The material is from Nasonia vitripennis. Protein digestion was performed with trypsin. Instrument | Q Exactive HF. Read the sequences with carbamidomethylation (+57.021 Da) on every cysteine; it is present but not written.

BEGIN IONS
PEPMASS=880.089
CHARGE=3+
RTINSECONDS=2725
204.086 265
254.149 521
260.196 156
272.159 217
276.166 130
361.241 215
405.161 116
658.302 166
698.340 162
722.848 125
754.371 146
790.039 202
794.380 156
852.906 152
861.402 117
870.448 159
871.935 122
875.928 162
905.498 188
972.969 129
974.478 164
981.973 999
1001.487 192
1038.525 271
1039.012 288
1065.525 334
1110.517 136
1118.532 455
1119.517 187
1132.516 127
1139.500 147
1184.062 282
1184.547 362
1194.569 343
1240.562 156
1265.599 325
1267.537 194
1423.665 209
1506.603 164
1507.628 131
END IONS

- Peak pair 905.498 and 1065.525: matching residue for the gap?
  Subtraction gives 160.027, which matches the residue mass of cysteine (C) with carbamidomethylation (160.031).

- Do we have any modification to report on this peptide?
  The answer is no.

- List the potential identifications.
  GTIMCLPDKDNKAECSETQVTLK (99%)

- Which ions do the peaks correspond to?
  - y2, 260.196
- y3, 361.241
- y8, 905.498
- y9, 1065.525
- y10, 1194.569
- y11, 1265.599
- y13++, 754.371
- y15++, 875.928
- y17++, 981.973
- y18++, 1038.525
- y19++, 1118.532
- y20++, 1184.062
- b3, 272.159
- b13++, 722.848
- b20++, 1139.500
- y17-H2O++, 972.969
- b3-H2O, 254.149
- b6-H2O, 658.302
- internal IMC, 405.161
- internal PDKDNK, 698.340

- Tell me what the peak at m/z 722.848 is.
  The signal at m/z 722.848 is annotated b13++: the first 13 residues (GTIMCLPDKDNKA), charge 2+.

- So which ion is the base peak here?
  m/z 981.973 is labelled y17++, which refers to the last 17 residues (PDKDNKAECSETQVTLK), charge 2+.

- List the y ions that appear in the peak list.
  y2, y3, y8, y9, y10, y11, y13, y15, y17, y18, y19 and y20.